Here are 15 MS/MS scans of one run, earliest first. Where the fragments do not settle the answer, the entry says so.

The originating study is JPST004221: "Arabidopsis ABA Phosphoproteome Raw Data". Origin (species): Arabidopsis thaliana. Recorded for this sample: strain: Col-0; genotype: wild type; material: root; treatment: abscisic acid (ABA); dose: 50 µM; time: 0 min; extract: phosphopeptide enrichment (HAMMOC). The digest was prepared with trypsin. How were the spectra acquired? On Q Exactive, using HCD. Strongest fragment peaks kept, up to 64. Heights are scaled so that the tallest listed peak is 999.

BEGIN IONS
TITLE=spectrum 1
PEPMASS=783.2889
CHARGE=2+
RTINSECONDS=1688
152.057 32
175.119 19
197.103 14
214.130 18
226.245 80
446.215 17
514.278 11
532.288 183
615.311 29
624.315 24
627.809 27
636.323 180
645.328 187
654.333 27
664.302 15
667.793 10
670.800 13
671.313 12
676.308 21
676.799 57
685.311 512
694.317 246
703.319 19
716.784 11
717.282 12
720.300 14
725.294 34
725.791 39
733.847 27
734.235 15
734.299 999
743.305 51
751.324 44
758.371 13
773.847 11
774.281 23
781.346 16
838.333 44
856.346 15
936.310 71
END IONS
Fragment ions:
175.119,y1
197.103,b2-NH3
214.130,b2
446.215,b4-H3PO4
514.278,y4-H2O
532.288,y4
734.299,prec-H3PO4^2
774.281,prec-H2O^2
936.310,b7-H3PO4
Call: GRS[+79.9663]YS[+79.9663]RS[+79.9663]PPYR
Estimated confidence: more likely than not
Competing matches: GRS[+79.9663]Y[+79.9663]SRS[+79.9663]PPYR, less likely
The fragments leave the site open.

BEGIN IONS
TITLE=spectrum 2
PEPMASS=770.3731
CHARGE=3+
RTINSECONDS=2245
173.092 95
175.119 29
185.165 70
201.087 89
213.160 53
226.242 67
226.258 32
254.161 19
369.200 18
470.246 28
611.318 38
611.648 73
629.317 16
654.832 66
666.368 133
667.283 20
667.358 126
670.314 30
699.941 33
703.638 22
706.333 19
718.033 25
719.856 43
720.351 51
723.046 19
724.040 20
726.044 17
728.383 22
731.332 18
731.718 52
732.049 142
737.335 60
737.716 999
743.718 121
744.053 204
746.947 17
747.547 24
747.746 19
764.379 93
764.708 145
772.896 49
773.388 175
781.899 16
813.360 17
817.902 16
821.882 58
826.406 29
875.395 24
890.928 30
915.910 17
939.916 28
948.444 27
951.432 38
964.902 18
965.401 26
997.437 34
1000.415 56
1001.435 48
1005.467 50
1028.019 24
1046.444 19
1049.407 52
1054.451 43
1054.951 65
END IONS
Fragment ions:
175.119,y1
254.161,b2
369.200,y3
470.246,y4
666.368,y6
667.358,b7
737.716,prec-H3PO4^3
772.896,y15-H3PO4^2
773.388,b16-H3PO4^2
821.882,y15^2
1028.019,y21-H3PO4^2
Call: RPAGGLN[+0.9840]GFGS[+79.9663]HRPASPVTHGR
Estimated confidence: more likely than not

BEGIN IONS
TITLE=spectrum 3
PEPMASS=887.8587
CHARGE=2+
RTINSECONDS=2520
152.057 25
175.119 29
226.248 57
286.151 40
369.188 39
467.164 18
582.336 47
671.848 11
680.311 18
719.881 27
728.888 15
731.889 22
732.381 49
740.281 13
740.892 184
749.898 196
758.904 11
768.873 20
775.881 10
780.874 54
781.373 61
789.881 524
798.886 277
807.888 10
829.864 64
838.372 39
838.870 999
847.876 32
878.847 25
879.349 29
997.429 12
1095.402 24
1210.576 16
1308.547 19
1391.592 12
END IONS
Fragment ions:
175.119,y1
286.151,b2
369.188,b3-H3PO4
467.164,b3
582.336,y5-H3PO4
680.311,y5
740.281,b6-H3PO4
838.870,prec-H3PO4^2
878.847,prec-H2O^2
879.349,prec-NH3^2
997.429,b8-H3PO4
1095.402,b8
1210.576,y10-H3PO4
1308.547,y10
1391.592,y11-H3PO4
Call: RET[+79.9663]GFS[+79.9663]TRPS[+79.9663]LQR
Estimated confidence: more likely than not
Competing matches: RET[+79.9663]GFST[+79.9663]RPS[+79.9663]LQR, less likely
The fragments leave the site open.

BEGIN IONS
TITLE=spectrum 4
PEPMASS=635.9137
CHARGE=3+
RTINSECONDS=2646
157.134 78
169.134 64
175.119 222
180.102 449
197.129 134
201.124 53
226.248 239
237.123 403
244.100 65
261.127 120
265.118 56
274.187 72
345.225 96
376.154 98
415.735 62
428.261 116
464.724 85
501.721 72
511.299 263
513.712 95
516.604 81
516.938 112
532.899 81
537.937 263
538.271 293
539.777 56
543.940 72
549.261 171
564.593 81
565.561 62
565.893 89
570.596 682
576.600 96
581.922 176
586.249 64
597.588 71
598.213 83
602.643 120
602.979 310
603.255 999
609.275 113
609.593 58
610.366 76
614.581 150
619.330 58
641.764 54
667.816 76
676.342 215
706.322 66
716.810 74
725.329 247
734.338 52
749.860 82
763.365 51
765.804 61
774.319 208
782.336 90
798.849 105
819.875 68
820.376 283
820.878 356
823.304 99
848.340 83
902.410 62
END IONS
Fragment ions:
175.119,y1
197.129,b2-CH4SO
261.127,b2
274.187,y2
345.225,y3
376.154,b3
428.261,y4-H3PO4
501.721,b8-H3PO4^2
513.712,y8-H3PO4^2
603.255,prec-H3PO4^3
609.275,y5-H3PO4
614.581,prec-CH4SO^3
641.764,b10-H3PO4^2
716.810,y11-H3PO4^2
774.319,y12-H3PO4^2
782.336,b6
823.304,y12^2
Call: LM[+15.9949]DYKDT[+79.9663]HVT[+79.9663]T[+79.9663]AVR
Estimated confidence: almost certain
Calculated mass: 1904.7182 Da

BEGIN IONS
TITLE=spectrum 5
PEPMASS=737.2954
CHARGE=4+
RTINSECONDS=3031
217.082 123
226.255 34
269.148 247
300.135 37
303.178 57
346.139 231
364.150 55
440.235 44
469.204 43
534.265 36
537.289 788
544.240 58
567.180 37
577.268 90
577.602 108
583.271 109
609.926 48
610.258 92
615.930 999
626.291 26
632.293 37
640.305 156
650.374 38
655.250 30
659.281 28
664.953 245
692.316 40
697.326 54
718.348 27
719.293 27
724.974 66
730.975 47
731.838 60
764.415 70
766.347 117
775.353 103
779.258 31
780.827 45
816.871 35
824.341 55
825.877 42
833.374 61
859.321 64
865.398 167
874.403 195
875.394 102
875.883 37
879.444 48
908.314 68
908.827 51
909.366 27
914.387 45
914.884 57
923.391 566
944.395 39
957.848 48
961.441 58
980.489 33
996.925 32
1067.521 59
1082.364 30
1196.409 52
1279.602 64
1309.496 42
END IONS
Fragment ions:
718.348,y6
833.374,y7
859.321,b15-H3PO4^2
908.314,b15^2
957.848,b16^2
961.441,y8
Call: S[+79.9663]RS[+79.9663]LENDN[+0.9840]GSHENVDVAQDNDLNSR
Estimated confidence: less likely
Competing matches: S[+79.9663]RS[+79.9663]LENDNGSHEN[+0.9840]VDVAQDNDLNSR, less likely

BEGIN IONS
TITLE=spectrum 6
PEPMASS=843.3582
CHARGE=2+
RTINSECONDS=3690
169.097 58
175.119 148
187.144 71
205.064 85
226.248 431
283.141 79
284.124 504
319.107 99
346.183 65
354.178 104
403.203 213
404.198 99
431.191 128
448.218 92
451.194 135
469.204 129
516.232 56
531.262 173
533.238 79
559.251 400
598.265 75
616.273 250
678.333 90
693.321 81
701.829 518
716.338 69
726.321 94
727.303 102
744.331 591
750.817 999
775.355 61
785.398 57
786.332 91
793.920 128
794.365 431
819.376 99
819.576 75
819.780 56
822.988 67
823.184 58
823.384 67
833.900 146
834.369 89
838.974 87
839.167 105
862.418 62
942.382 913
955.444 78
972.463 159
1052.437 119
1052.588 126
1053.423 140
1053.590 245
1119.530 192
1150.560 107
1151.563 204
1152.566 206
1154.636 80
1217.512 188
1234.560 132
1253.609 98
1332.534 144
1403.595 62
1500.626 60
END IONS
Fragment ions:
169.097,internal AP
175.119,y1
283.141,b4
284.124,internal PAD
346.183,y4
354.178,b5
403.203,y5
431.191,internal PADF
451.194,b6-H2O
469.204,b6
531.262,y6
559.251,internal PADFQ
598.265,b7-H2O
616.273,b7
678.333,y7
701.829,y14-H3PO4^2
716.338,a8
726.321,b8-H2O
727.303,b8-NH3
744.331,b8
750.817,y14^2
786.332,y15^2
794.365,prec-H3PO4^2
942.382,y9
972.463,y10-H3PO4
1052.437,y10-H2O
1053.423,y10-NH3
1119.530,y11-H3PO4
1217.512,y11
1234.560,y12-H3PO4
1332.534,y12
1500.626,y14
Call: GGAPADFQPS[+79.9663]FQGGGGR
Estimated confidence: almost certain
Calculated mass: 1684.6995 Da

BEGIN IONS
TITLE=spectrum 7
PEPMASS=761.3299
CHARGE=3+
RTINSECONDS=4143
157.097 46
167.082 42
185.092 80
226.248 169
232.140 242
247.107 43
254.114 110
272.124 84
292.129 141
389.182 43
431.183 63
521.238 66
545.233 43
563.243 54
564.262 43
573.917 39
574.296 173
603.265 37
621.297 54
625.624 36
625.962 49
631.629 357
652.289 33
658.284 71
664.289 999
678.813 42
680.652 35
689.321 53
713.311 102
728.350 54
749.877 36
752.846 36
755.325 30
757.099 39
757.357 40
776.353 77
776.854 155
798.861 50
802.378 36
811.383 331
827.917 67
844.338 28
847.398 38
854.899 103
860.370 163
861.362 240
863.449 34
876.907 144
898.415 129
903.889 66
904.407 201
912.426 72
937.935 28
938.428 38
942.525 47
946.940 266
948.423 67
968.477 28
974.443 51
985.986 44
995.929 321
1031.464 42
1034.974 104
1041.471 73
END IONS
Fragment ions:
232.140,y2
254.114,internal PSS-H2O
272.124,internal PSS
292.129,b3
389.182,b4
545.233,b6-H2O
563.243,b6
574.296,y6
664.289,y20^3
689.321,y7
713.311,y21^3
755.325,prec-H2O^3
811.383,y17-H3PO4^2
854.899,y18-H3PO4^2
860.370,y17^2
898.415,y19-H3PO4^2
903.889,y18^2
946.940,y20-H3PO4^2
995.929,y20^2
Call: SGFPSSPSVDSLHGAS[+79.9663]N[+0.9840]GVADGR
Estimated confidence: more likely than not

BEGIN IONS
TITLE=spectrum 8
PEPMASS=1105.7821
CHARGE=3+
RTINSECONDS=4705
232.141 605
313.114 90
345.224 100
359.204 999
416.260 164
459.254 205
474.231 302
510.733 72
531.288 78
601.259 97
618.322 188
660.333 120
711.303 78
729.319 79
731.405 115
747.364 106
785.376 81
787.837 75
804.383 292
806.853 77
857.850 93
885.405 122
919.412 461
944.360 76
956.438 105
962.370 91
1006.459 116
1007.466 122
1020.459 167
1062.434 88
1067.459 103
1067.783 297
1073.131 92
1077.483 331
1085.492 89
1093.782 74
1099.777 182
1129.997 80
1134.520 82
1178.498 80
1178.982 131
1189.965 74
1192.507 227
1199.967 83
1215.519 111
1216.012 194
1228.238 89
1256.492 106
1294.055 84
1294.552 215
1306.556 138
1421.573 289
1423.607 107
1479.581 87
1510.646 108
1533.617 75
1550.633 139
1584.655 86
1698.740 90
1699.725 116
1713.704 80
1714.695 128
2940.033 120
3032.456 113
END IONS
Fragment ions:
359.204,y3
474.231,y4
510.733,y10^2
660.333,y6
747.364,y7
804.383,y8
919.412,y9
1020.459,y10
1077.483,y11
1099.777,prec-NH3^3
1189.965,b22-NH3^2
Call: S[+79.9663]SSSPLSFHSTGM[+15.9949]SLYEDNNGTN[+0.9840]GSSVDPSR via the M+1 peak
Estimated confidence: highly likely
Calculated mass: 3313.3354 Da

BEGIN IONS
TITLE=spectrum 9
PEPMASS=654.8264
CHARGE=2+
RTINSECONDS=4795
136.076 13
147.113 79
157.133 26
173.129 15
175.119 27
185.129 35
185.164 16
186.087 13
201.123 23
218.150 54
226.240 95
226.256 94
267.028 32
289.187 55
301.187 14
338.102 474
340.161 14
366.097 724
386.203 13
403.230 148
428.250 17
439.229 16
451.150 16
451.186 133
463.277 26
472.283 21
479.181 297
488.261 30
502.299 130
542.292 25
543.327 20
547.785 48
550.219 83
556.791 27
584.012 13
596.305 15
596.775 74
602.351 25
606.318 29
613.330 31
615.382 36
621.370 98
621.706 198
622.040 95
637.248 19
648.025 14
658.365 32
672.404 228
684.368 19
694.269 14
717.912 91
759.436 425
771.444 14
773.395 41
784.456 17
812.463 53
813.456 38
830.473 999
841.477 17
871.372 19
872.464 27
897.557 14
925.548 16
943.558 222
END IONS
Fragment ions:
147.113,y1
157.133,internal IA-CO
185.129,internal IA
186.087,internal NA
201.123,y2-NH3
218.150,y2
267.028,b2
289.187,y3
338.102,a3
366.097,b3
386.203,y4-NH3
403.230,y4
451.186,a4
463.277,y10-H2O^2
472.283,y10^2
479.181,b4
502.299,y5
550.219,b5
615.382,y6
637.248,b6
672.404,y7
694.269,b7
759.436,y8
812.463,y9-H2O
830.473,y9
925.548,y10-H2O
943.558,y10
Call: C[+47.9847]DVIASGIVNAAK
Estimated confidence: highly likely
Calculated mass: 1307.6391 Da

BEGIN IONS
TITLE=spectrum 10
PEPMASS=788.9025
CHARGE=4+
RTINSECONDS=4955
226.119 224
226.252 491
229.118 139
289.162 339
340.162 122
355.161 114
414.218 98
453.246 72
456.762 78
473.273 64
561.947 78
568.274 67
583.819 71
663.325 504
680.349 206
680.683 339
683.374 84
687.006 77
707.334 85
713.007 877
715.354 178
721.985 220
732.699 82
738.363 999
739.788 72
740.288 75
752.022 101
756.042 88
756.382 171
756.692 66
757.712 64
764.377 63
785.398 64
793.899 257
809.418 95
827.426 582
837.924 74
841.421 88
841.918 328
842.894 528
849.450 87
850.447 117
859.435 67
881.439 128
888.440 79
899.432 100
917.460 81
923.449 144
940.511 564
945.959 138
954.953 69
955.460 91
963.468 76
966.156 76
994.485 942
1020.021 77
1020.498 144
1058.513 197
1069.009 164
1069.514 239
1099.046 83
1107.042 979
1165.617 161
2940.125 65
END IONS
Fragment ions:
226.119,internal PGA
289.162,y2
355.161,internal PEQ
414.218,b8^2
473.273,b5
663.325,y16^3
687.006,y17^3
738.363,y19^3
809.418,b8-H2O
827.426,b8
837.924,y13^2
881.439,y14^2
940.511,b9
945.959,y15^2
954.953,b18-NH3^2
955.460,b18-NH3^2 iso1
963.468,b18^2
994.485,y16^2
1058.513,y18^2
1099.046,b20^2
1107.042,y19^2
1165.617,b12
Call: SGISKPEQIPGAPESYFHDRPIITQN[+0.9840]NR
Estimated confidence: highly likely
Calculated mass: 3151.5687 Da

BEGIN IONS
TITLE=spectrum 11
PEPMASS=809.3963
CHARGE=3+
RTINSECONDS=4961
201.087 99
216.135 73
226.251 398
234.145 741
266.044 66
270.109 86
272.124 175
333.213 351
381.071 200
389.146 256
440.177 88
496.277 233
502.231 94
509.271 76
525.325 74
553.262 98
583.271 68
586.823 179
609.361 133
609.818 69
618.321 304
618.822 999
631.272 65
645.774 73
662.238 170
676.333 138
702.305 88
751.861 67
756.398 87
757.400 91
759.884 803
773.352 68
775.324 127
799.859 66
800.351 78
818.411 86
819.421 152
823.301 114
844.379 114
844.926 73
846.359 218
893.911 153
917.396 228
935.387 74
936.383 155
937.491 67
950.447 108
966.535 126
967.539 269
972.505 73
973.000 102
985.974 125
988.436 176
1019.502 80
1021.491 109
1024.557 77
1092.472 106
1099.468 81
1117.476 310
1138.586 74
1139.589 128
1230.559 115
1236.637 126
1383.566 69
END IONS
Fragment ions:
201.087,b2
272.124,b3
509.271,b6-H2O
525.325,y4
799.859,y14^2
844.926,y16-H3PO4^2
893.911,y16^2
950.447,y17^2
972.505,y19-H3PO4^2
973.000,y19-H3PO4^2 iso1
985.974,y18^2
1021.491,y19^2
Call: AEALAALTSAFN[+0.9840]SSPSS[+79.9663]KSPPRR
Estimated confidence: about even

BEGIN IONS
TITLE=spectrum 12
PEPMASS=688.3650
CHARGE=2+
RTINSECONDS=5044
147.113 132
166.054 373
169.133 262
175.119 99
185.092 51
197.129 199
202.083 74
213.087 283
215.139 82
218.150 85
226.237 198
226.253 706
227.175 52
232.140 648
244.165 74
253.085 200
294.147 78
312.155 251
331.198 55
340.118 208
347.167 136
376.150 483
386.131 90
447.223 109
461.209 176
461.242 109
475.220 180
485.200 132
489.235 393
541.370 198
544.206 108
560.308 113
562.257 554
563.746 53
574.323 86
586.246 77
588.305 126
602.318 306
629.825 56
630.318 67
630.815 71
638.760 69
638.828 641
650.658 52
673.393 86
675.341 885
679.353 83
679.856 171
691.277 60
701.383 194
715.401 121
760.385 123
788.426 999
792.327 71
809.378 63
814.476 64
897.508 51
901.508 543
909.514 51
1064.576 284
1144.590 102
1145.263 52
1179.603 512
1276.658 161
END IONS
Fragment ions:
169.133,a2
175.119,y1
185.092,internal PD-CO
197.129,b2
213.087,internal PD
215.139,internal LT
227.175,internal LL
232.140,y2
294.147,b3-H2O
312.155,b3
347.167,y3
376.150,internal PDY
447.223,a4
461.209,y4
475.220,b4
489.235,internal PDYL
560.308,a5
562.257,y5
588.305,b5
602.318,internal PDYLL
629.825,y11-H2O^2
630.318,y11-NH3^2
630.815,y11-NH3^2 iso1
638.828,y11^2
673.393,a6
675.341,y6
679.353,prec-H2O^2
679.856,prec-NH3^2
701.383,b6
715.401,internal PDYLLL
788.426,y7
814.476,b7
897.508,b8-H2O
901.508,y8
1064.576,y9
1144.590,b10
1179.603,y10
1276.658,y11
Call: VPDYLLLTNN[+0.9840]GR
Estimated confidence: almost certain
Calculated mass: 1374.7143 Da

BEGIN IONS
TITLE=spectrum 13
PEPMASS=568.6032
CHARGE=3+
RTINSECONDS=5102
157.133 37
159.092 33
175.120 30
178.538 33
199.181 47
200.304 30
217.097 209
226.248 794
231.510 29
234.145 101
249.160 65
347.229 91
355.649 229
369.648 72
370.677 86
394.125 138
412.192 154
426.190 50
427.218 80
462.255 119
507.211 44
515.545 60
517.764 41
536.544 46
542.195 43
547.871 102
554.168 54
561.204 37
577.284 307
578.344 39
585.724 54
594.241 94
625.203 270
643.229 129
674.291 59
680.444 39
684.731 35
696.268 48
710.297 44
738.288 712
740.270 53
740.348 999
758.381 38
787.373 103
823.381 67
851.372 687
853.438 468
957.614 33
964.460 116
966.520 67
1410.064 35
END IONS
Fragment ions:
234.145,y2
347.229,y3
369.648,b7^2
370.677,y6^2
394.125,internal YDD
426.190,b8^2
427.218,y7^2
462.255,y4
507.211,internal IYDD
554.168,b5
561.204,b6-CH4SO
577.284,y5
625.203,b6
674.291,b7-CH4SO
710.297,a7
738.288,b7
740.348,y6
787.373,b8-CH4SO
823.381,a8
851.372,b8
853.438,y7
964.460,b9
966.520,y8
Call: DN[-17.0265]GM[+15.9949]HALIIYDDLSK
Estimated confidence: more likely than not

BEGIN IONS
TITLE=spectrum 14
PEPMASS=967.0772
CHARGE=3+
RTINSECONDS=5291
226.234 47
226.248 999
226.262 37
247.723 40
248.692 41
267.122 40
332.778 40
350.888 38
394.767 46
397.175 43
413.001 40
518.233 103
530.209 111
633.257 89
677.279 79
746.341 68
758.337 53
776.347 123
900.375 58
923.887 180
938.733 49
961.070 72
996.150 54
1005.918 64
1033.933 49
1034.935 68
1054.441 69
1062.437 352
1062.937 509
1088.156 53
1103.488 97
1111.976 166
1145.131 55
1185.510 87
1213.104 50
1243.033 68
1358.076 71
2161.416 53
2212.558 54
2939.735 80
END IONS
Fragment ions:
397.175,b4-H2O
518.233,y4
530.209,b5
633.257,y5
677.279,b6
746.341,y6
758.337,b7-H2O
776.347,b7
923.887,y15^2
961.070,prec-H2O^3
1033.933,y17^2
1062.437,y18^2
1062.937,y18^2 iso1
1103.488,y9
1111.976,y19^2
1185.510,y20^2
1243.033,y21^2
1358.076,y23^2
Call: SPTEDFVGGYPSDEEWHGYIN[+0.9840]NNDR
Estimated confidence: highly likely
Calculated mass: 2898.2005 Da

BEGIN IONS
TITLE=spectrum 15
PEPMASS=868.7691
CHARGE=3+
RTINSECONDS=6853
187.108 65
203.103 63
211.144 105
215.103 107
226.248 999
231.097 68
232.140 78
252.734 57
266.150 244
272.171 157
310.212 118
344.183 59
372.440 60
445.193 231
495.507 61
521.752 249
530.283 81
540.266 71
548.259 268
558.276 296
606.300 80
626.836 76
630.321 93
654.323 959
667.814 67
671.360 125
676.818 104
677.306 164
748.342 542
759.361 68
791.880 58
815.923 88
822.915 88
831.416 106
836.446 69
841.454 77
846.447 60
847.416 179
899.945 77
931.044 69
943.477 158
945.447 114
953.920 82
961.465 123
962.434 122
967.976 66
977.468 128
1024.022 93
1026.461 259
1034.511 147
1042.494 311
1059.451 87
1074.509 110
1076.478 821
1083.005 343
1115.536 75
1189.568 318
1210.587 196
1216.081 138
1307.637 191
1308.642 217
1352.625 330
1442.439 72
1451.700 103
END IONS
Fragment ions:
187.108,a2
203.103,internal TE-CO
211.144,internal PL
215.103,b2
231.097,internal TE
232.140,y2
310.212,internal PLV
344.183,internal TEL
445.193,b4
530.283,a5
540.266,b5-H2O
548.259,y5
558.276,b5
667.814,y12-H2O^2
671.360,b6
676.818,y12^2
677.306,y6
748.342,y7
822.915,y15-NH3^2
831.416,y15^2
847.416,y8
943.477,b9
962.434,y9
1024.022,y19^2
1059.451,y10-NH3
1076.478,y10
1189.568,y11
1352.625,y12
1451.700,y13
Call: DVTELIGNTPLVYLNN[+0.9840]VAEGC[+57.0215]VGR
Estimated confidence: more likely than not
Competing matches: DVTELIGNTPLVYLN[+0.9840]NVAEGC[+57.0215]VGR, less likely
The fragments leave the site open.